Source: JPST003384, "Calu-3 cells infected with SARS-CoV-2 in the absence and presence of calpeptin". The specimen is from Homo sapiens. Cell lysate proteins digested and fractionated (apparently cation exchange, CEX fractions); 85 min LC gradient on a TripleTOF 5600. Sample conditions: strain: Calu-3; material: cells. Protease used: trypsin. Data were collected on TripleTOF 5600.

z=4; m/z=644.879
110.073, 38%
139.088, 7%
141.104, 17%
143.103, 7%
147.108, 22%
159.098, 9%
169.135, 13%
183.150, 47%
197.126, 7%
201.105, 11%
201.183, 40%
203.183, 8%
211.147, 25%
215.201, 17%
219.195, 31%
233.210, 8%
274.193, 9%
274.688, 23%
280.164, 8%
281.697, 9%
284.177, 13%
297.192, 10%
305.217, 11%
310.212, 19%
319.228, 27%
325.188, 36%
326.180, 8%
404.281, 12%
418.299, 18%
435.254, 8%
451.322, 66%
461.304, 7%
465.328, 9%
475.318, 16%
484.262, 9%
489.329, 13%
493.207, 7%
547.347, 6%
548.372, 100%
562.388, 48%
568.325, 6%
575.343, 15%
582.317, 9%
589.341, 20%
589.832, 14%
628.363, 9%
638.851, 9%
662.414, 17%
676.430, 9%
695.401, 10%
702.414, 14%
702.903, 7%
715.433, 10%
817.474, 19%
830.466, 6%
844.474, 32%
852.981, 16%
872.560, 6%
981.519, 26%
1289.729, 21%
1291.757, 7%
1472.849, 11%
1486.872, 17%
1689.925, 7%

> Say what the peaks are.
y1 = 451.322; y2 = 548.372; y2++ = 274.688; y3 = 662.414; y5 = 872.560; b1 = 404.281; b2 = 475.318; b5 = 830.466; b6++ = 484.262; b8++ = 589.341; b10++ = 702.414; b12++ = 817.474; b13++ = 852.981; b11-H2O = 1486.872; internal-PLN = 325.188; internal-PEEH = 493.207; imm H = 110.073

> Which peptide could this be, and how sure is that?
(+304.21)-VAPEEHPILLTEAPLNPK(+304.21)
Confidence: firm, 99%

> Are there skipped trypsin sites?
It has none.

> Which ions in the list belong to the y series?
y1, y2, y3 and y5.